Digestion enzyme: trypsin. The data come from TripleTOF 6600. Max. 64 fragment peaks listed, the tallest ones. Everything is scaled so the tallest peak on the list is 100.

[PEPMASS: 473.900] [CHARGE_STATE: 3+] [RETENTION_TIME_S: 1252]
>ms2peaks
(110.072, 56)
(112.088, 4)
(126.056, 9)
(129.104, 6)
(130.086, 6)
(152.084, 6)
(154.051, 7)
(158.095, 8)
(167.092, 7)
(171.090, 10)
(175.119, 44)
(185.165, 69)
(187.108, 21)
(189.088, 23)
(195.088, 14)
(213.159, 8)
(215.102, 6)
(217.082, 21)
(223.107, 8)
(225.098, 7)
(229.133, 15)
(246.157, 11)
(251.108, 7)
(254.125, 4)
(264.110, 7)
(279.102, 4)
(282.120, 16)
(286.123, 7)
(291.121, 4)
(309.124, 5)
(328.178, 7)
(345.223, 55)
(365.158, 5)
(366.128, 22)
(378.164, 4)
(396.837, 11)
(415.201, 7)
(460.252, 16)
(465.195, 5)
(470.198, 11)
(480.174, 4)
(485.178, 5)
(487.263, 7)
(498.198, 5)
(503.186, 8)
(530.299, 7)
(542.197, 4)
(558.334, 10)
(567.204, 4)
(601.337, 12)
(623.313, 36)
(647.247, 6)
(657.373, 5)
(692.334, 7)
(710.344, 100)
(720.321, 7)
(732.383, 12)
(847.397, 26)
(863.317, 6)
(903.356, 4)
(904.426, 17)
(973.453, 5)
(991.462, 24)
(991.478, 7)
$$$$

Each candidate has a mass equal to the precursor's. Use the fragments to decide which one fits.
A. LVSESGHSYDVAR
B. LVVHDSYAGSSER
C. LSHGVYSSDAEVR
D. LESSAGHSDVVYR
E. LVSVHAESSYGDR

A, namely LVSESGHSYDVAR. For the b and y ions, the match counts are 10 for A, 2 for B, 1 for C, 1 for D and 2 for E.

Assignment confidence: near certain, 99%
Identified fragments:
- 175.12: y1
- 246.16: y2
- 345.22: y3
- 460.25: y4
- 623.31: y5
- 847.40: y7
- 904.43: y8
- 991.46: y9
- 213.16: b2
- 710.34: b7
- 158.10: y1-NH3
- 229.13: y2-NH3
- 415.20: y7-H2O^2
- 973.45: y9-H2O
- 692.33: b7-H2O
- 185.17: a2
- 167.09: GH-CO internal
- 187.11: VS internal
- 189.09: SE-CO internal
- 195.09: GH internal
- 215.10: DV internal
- 217.08: SE internal
- 225.10: HS internal
- 264.11: SGH-H2O internal
- 282.12: SGH internal
- 366.13: SYD internal
- 378.16: YDV internal
- 465.20: SYDV internal
- 503.19: HSYD internal
- 110.07: Imm-H
- 112.09: Imm-R-NH3